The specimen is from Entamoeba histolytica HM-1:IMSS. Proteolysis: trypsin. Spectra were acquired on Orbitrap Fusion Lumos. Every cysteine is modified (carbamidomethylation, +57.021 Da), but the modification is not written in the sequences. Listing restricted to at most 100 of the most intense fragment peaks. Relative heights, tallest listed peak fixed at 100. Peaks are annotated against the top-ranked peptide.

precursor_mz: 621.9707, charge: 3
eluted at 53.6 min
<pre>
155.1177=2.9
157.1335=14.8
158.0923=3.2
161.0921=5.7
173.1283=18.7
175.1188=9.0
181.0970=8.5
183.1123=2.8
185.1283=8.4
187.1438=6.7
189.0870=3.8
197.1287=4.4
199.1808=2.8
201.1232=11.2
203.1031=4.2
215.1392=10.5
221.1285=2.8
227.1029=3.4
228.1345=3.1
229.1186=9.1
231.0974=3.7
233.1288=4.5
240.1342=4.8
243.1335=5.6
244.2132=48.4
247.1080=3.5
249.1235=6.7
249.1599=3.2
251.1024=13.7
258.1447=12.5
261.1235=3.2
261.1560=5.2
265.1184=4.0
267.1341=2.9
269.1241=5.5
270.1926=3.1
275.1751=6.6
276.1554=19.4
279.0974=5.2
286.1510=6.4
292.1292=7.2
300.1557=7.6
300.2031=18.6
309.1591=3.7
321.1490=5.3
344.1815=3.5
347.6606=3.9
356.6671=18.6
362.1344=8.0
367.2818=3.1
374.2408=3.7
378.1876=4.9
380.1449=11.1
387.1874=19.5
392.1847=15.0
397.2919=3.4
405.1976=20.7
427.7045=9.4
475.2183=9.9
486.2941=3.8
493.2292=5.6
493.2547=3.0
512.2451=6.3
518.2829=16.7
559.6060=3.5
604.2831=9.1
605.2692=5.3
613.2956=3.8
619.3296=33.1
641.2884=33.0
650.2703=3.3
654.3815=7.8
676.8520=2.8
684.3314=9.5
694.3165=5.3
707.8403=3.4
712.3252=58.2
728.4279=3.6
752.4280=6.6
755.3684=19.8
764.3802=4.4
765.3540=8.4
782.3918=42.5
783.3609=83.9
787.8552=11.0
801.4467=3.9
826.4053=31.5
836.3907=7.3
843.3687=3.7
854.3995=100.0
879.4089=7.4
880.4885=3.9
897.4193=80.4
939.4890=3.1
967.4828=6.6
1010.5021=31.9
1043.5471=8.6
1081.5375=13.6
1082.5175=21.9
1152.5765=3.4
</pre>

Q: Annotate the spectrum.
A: 854.3995 b8 | 783.3609 b7 | 897.4193 y7 | 712.3252 b6 | 782.3918 y6 | 619.3296 y5 | 641.2884 b5 | 1010.5021 y8 | 826.4053 a8 | 1082.5175 b10 | 405.1976 y3 | 755.3684 a7 | 387.1874 y3-18 | 276.1554 y2 | 356.6671 b6(2+) | 518.2829 y4 | 392.1847 b7(2+) | 157.1335 int. AL-28 | 251.1024 int. DY-28 | 1081.5375 y9 | 258.1447 y2-18 | 201.1232 int. LD-28 | 380.1449 int. DYT | 215.1392 int. TI | 684.3314 a6 | 427.7045 b8(2+) | 229.1186 int. LD | 765.3540 b7-18 | 185.1283 int. AL | 362.1344 int. DYT-18 | 300.1557 int. ALD | 879.4089 y7-18 | 836.3907 b8-18 | 187.1438 int. TI-28 | 967.4828 b9 | 286.1510 b2 | 512.2451 b4 | 493.2292 int. LDYT | 243.1335 int. IE | 269.1241 b2-17 | 321.1490 b5(2+) | 694.3165 b6-18 | 279.0974 int. DY | 197.1287 int. TI-18 | 764.3802 y6-18 | 203.1031 y3(2+) | 265.1184 int. YT | 347.6606 b6-18(2+) | 613.2956 a5 | 344.1815 int. TIE | 247.1080 int. YT-18 | 227.1029 int. PE | 1152.5765 y10 | 939.4890 a9

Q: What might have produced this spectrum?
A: ERPEEAAALDYTIEEK (99%)

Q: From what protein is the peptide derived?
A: NadR/Ttd14 AAA domain-containing protein (EHI_095850, C4M3E2), residues 173 to 188 (other genes whose proteins hold it: 1).

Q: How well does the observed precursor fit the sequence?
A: By calculation the m/z is 621.9705, which means an error of +0.3 ppm.